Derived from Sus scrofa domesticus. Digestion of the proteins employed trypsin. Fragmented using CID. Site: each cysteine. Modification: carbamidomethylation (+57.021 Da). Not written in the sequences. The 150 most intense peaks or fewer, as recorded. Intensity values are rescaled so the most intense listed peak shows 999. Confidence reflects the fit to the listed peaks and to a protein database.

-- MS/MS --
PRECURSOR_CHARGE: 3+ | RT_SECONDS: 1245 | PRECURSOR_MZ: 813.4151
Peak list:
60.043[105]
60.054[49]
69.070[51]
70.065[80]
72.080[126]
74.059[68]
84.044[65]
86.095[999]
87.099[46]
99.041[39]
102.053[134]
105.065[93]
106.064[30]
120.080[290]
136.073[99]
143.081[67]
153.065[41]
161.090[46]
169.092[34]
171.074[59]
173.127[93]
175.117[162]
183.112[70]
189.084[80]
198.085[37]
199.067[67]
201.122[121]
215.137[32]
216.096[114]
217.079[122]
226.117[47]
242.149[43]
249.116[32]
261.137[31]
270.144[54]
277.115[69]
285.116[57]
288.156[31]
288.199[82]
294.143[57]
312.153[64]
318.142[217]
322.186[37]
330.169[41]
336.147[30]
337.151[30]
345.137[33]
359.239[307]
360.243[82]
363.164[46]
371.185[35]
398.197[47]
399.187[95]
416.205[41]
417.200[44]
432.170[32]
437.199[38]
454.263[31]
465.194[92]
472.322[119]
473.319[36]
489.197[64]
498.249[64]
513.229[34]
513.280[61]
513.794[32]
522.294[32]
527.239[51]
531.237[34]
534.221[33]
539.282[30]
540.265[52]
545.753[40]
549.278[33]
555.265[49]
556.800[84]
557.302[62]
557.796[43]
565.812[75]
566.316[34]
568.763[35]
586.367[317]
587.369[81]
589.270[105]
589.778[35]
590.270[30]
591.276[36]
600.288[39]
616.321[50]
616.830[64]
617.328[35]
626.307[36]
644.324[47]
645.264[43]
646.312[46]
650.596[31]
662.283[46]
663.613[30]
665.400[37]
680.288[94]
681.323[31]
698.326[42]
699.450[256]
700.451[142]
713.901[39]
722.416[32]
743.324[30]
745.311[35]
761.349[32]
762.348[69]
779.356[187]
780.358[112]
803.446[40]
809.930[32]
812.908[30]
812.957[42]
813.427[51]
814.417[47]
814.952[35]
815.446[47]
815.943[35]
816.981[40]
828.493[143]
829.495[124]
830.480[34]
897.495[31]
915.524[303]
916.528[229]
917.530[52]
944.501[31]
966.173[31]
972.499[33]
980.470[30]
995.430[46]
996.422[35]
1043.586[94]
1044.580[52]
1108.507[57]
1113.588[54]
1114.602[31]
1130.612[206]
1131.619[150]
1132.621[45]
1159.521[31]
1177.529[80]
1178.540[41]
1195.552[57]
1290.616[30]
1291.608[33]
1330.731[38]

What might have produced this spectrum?
STFESQVSEISISQSEINLALR
Est. probability: 0.99

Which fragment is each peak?
- a1, 60.043
- imm(V), 72.080
- imm(T), 74.059
- imm(E-H2O), 84.044
- imm(L/I), 86.095
- imm(L/I) M+1, 87.099
- imm(E), 102.053
- imm(F), 120.080
- a2, 161.090
- b2-H2O, 171.074
- internal-IS-CO, 173.127
- y1, 175.117
- internal-IS-H2O, 183.112
- b2, 189.084
- internal-SQ-H2O, 198.085
- internal-IS, 201.122
- internal-SQ, 216.096
- internal-SIS-H2O, 270.144
- internal-SIS, 288.156
- y2, 288.199
- b3-H2O, 318.142
- internal-ESQ, 345.137
- y3, 359.239
- y3 M+1, 360.243
- internal-SEIS, 417.200
- internal-SQSE, 432.170
- a4, 437.199
- b4, 465.194
- y4, 472.322
- y9++, 522.294
- b5-H2O, 534.221
- y10-H2O++, 556.800
- y10-H2O++ M+1, 557.302
- y10++, 565.812
- y10++ M+1, 566.316
- y5, 586.367
- y5 M+1, 587.369
- b6-H2O, 662.283
- b6, 680.288
- y6, 699.450
- y6 M+1, 700.451
- y13-NH3++, 713.901
- y13++, 722.416
- b7-H2O, 761.349
- b7, 779.356
- b7 M+1, 780.358
- y7, 828.493
- y7 M+1, 829.495
- y8, 915.524
- y8 M+1, 916.528
- y8 M+2, 917.530
- b9, 995.430
- y9, 1043.586
- y9 M+1, 1044.580
- b10, 1108.507
- y10-NH3, 1113.588
- y10, 1130.612
- y10 M+1, 1131.619
- y10 M+2, 1132.621
- b11-H2O, 1177.529
- b11-H2O M+1, 1178.540
- b11, 1195.552
- b12-H2O, 1290.616
- b12-NH3, 1291.608
- y12, 1330.731